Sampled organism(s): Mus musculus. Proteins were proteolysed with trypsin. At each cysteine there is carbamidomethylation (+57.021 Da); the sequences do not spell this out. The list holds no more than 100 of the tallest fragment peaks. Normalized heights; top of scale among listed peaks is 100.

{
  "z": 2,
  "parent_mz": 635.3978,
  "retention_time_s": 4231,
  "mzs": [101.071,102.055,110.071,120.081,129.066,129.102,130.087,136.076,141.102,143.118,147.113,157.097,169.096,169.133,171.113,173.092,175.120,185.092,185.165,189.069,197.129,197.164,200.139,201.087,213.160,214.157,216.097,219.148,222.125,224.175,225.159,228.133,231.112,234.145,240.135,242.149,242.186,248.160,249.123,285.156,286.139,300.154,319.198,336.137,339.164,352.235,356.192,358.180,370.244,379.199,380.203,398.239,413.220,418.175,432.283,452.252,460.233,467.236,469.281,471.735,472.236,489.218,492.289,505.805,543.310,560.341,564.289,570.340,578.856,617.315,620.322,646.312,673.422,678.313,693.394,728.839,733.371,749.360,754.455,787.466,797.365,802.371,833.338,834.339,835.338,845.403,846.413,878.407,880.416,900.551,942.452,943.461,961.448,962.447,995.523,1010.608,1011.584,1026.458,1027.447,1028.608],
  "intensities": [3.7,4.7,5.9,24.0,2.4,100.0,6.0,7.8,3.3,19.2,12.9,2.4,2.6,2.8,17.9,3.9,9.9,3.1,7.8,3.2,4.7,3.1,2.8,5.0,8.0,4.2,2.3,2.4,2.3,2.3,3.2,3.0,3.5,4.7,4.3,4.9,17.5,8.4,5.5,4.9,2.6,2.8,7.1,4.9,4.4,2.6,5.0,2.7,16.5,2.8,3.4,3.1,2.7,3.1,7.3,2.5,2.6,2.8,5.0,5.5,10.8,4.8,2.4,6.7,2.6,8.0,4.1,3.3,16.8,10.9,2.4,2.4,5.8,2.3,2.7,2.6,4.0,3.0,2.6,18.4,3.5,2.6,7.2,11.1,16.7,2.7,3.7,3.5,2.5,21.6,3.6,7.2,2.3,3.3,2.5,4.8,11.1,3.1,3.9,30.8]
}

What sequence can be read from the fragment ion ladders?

The precursor is at m/z 635.3978, its charge is 2+, and its neutral mass is 1268.781 Da.

From the C-terminus, the y series, with water plus one proton (19.018) as its origin:
y1 147.113: +128.095 = K
y2 248.160: +101.047 = T
y3 319.198: +71.038 = A
y4 432.283: +113.085 = L/I
y5 560.341: +128.058 = Q
y6 673.422: +113.081 = L/I
y7 787.466: +114.044 = N
y8 900.551: +113.085 = L/I
y9 1028.608: +128.057 = Q
Step from the final y ion to the whole peptide (MH+): 241.18 = perhaps K + L/I (order unknown)

The b series goes from the N-terminus, and its starting value is a proton (1.007):
b2 242.186: +241.179 = perhaps K + L/I (order unknown)
b3 370.244: +128.058 = Q

Partial sequence: {241.179}QLNLQLATK. Mass does not tell L from I, so L stands for either.

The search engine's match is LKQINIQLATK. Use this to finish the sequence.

- LK: calculated 241.179, observed 241.179
Calculated mass 1268.782 Da; observed 1268.781 Da.

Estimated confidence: 99%
Identified fragments:
101.071,immonium Q
129.102,y1-H2O
130.087,y1-NH3
147.113,y1
224.175,b2-H2O
225.159,b2-NH3
242.186,b2
248.160,y2
319.198,y3
352.235,b3-H2O
356.192,internal QIN
370.244,b3
432.283,y4
505.805,y9-H2O^2
543.310,y5-NH3
560.341,y5
570.340,y10-NH3^2
578.856,y10^2
673.422,y6
787.466,y7
900.551,y8
1010.608,y9-H2O
1011.584,y9-NH3
1028.608,y9